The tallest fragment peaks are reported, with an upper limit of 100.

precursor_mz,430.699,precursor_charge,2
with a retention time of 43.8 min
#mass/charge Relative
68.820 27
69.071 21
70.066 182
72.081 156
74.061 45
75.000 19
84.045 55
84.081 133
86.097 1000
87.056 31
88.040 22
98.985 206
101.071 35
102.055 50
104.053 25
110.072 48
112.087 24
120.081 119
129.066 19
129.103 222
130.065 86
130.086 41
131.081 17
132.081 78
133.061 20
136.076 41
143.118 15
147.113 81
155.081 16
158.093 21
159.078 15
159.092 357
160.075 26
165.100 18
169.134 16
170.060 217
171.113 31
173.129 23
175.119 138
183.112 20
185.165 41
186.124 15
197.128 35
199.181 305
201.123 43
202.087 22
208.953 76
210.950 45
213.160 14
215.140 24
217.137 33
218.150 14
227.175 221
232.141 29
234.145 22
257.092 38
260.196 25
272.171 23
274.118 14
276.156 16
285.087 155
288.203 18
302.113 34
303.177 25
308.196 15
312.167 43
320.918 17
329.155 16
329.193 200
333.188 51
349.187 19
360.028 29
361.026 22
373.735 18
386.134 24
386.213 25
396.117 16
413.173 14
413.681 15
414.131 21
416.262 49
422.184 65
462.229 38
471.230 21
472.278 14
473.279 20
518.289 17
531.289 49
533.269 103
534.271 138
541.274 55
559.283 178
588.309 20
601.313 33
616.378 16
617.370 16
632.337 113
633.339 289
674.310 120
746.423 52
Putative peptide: WDETPGR, fair, 80%; alternatively anything else, speculative, 20%
Measured neutral mass: 859.383 Da
Explained peaks: imm(W) (159.092) | y3 (329.193) | imm(P) (70.066) | y5 (559.283) | y1 (175.119) | y6 (674.310) | precursor-17^2+ (422.184) | y5-18 (541.274) | imm(E-18) (84.045) | imm(E) (102.055) | imm(T) (74.061) | y3-17 (312.167) | b2 (302.113) | y2 (232.141) | imm(R-17) (112.087) | imm(D) (88.040) | y1-17 (158.093) | a2 (274.118)

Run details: Organisms in this study: Homo sapiens and Mus musculus. Proteolysis: trypsin. Analysis was carried out on Q Exactive.